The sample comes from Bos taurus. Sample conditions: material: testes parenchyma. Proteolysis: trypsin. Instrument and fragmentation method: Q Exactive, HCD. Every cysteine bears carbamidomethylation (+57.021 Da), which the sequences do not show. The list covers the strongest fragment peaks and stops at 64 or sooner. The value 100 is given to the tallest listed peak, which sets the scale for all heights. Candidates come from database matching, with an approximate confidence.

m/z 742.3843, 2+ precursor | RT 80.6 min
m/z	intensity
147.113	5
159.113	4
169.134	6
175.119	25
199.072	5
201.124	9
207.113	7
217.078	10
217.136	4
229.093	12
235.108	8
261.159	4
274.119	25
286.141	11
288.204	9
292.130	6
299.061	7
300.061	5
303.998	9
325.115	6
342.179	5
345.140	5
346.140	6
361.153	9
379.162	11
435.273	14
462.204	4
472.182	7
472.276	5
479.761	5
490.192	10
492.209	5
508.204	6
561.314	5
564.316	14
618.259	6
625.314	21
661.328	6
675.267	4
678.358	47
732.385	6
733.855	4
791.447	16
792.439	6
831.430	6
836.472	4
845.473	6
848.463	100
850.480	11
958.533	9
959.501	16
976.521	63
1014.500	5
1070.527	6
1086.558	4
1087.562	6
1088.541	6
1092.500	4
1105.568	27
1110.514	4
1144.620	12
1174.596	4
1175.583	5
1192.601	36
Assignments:
147.11  y1
201.12  a2
286.14  b3
561.31  y5-CH4SO
625.31  y5
1014.50  y8
Proposed peptides:
  DLGLAFEIPPHM[Oxidation]K 65%
Likely co-fragmented peptide: GSFSEQGINEFLR (2+, m/z 742.36): y1 175.12, y2 288.20, b3 292.13, b4 379.16, y3 435.27, b5 508.20, y4 564.32, y5 678.36, y7 848.46, y8 976.52, y9 1105.57, y10 1192.60